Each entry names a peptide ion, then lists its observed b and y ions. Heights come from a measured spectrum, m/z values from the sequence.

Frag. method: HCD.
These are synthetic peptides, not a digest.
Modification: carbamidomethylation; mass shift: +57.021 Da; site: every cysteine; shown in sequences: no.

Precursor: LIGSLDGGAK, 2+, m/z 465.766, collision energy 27
	704.357 <100> (y8)
	227.175 <23> (b2)
	147.113 <15> (y1)
	817.441 <11> (y9)
	409.224 <5> (y9 2+)
	560.304 <5> (y6)
	447.220 <5> (y5)
	332.193 <3> (y4)
	647.336 <3> (y7)
	218.150 <3> (y2)
	284.197 <3> (b3)

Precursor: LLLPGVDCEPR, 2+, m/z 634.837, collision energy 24
	465.211 <100> (y8 2+)
	929.415 <57> (y8)
	227.175 <39> (b2)
	521.753 <35> (y9 2+)
	340.259 <10> (b3)
	1042.499 <5> (y9)
	832.362 <4> (y7)
	272.172 <4> (y2)
	676.272 <4> (y5)
	561.245 <3> (y4)
	775.340 <1> (y6)
	593.402 <1> (b6)
	578.295 <1> (y10 2+)
	1155.583 <1> (y10)
	437.312 <1> (b4)
	997.502 <1> (b9)
	401.214 <1> (y3)
	175.119 <1> (y1)
	494.334 <1> (b5)
	416.685 <1> (y7 2+)
	868.460 <1> (b8)
	708.429 <1> (b7)

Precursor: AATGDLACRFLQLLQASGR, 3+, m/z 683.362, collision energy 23
	518.268 <100> (y5)
	709.366 <81> (b13 2+)
	652.824 <70> (b12 2+)
	953.502 <59> (y17 2+)
	631.352 <51> (y6)
	760.412 <49> (y13 2+)
	902.978 <38> (y16 2+)
	390.210 <35> (y4)
	744.436 <35> (y7)
	872.495 <31> (y8)
	765.909 <27> (b14 2+)
	724.893 <26> (y12 2+)
	816.954 <25> (y14 2+)
	874.467 <20> (y15 2+)
	319.172 <19> (y3)
	588.795 <17> (b11 2+)
	829.938 <15> (b15 2+)
	865.456 <14> (b16 2+)
	232.140 <14> (y2)
	143.081 <14> (b2)
	244.129 <12> (b3)
	1176.583 <10> (b11)
	532.253 <10> (b10 2+)
	529.262 <10> (b6)
	436.751 <9> (y8 2+)
	416.178 <7> (b5)
	600.299 <6> (b7)
	259.638 <6> (y5 2+)
	372.722 <6> (y7 2+)
	908.972 <5> (b17 2+)
	1304.642 <4> (b12)
	316.180 <4> (y6 2+)
	458.719 <4> (b9 2+)
	985.579 <4> (y9)
	1063.499 <4> (b10)
	916.431 <3> (b9)
	1417.726 <2> (b13)
	1530.810 <2> (b14)
	989.020 <2> (y18 2+)
	493.293 <2> (y9 2+)
	175.119 <1> (y1)

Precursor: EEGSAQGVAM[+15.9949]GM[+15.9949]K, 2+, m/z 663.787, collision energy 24
	725.332 <100> (y7)
	569.242 <72> (y5)
	853.391 <42> (y8)
	924.428 <27> (y9)
	534.744 <26> (y11 2+)
	1068.481 <23> (y11)
	351.170 <22> (y3)
	259.092 <20> (b2)
	498.205 <19> (y4)
	668.311 <14> (y6)
	602.242 <12> (b6)
	427.199 <10> (y8 2+)
	474.183 <9> (b5)
	147.113 <8> (y1)
	403.146 <7> (b4)
	462.717 <7> (y9 2+)
	758.332 <7> (b8)
	1011.460 <6> (y10)
	599.266 <6> (y12 2+)
	316.114 <5> (b3)
	506.234 <5> (y10 2+)
	659.263 <3> (b7)
	829.369 <3> (b9)
	976.404 <3> (b10)
	294.148 <3> (y2)
	1180.461 <2> (b12)

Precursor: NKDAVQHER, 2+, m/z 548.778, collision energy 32
	854.411 <100> (y7)
	739.385 <50> (y6)
	569.279 <26> (y4)
	668.347 <21> (y5)
	491.757 <21> (y8 2+)
	175.119 <16> (y1)
	441.220 <14> (y3)
	243.145 <13> (b2)
	358.172 <12> (b3)
	304.162 <6> (y2)
	429.209 <5> (b4)
	427.709 <4> (y7 2+)
	528.278 <3> (b5)
	370.196 <3> (y6 2+)
	922.438 <3> (b8)
	793.395 <2> (b7)
	656.336 <1> (b6)
	982.506 <1> (y8)

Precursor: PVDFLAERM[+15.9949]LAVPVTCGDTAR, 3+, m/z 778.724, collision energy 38
	976.452 <100> (y9)
	780.331 <51> (y7)
	312.155 <43> (b3)
	347.204 <40> (y3)
	197.128 <37> (b2)
	538.264 <29> (y10 2+)
	538.266 <29> (b9 2+)
	175.119 <23> (y1)
	879.399 <21> (y8)
	679.283 <16> (y6)
	1075.520 <14> (y10)
	1075.524 <14> (b9)
	464.748 <11> (b8 2+)
	459.224 <11> (b4)
	519.252 <10> (y5)
	488.729 <9> (y9 2+)
	1259.641 <8> (y12)
	1259.645 <8> (b11)
	594.808 <6> (b10 2+)
	928.489 <5> (b8)
	572.308 <5> (b5)
	1358.714 <5> (b12)
	1146.557 <5> (y11)
	246.156 <4> (y2)
	462.231 <3> (y4)
	643.345 <2> (b6)
	390.669 <2> (y7 2+)
	881.932 <2> (y16 2+)
	772.388 <2> (b7)

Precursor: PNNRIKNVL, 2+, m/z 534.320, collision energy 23
	468.772 <100> (b8 2+)
	419.238 <17> (b7 2+)
	723.426 <15> (b6)
	362.217 <5> (b6 2+)
	837.469 <5> (b7)
	595.331 <4> (b5)
	231.170 <4> (y2)
	485.793 <3> (y8 2+)
	856.536 <3> (y7)
	345.213 <2> (y3)
	473.308 <2> (y4)
	212.103 <2> (b2)
	970.579 <1> (y8)